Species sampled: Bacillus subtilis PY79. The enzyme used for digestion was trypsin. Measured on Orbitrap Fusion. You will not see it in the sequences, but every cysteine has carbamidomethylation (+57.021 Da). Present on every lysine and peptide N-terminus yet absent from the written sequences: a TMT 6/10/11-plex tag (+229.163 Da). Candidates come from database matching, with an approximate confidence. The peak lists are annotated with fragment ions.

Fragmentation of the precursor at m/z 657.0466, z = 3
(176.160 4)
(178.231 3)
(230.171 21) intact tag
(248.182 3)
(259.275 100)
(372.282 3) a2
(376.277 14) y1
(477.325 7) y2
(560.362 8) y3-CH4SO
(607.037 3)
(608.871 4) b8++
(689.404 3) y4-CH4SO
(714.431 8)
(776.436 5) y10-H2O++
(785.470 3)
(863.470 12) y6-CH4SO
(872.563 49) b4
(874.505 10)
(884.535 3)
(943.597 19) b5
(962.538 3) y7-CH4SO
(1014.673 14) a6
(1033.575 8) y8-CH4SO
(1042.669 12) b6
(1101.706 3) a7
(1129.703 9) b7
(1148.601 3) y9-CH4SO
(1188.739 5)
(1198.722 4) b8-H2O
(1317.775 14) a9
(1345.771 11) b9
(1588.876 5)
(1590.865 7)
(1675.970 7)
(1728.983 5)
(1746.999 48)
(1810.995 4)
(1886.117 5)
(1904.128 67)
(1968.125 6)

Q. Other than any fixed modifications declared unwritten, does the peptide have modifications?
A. Affirmative: oxidation on M10.

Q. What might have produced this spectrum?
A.
1. GIKDAVSSEM[+15.9949]TK (firm, 99%)

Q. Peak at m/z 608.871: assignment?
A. For m/z 608.871, the assignment is b8++: the first 8 residues (GIKDAVSS), charge 2+.

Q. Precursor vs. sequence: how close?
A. The theoretical value, m/z 657.0463, yields a relative error of +0.5 ppm.

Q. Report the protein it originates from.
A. 5-methyltetrahydropteroyltriglutamate--homocysteine methyltransferase (metE, P80877), residues 101 to 112.

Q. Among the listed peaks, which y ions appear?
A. y1 and y2.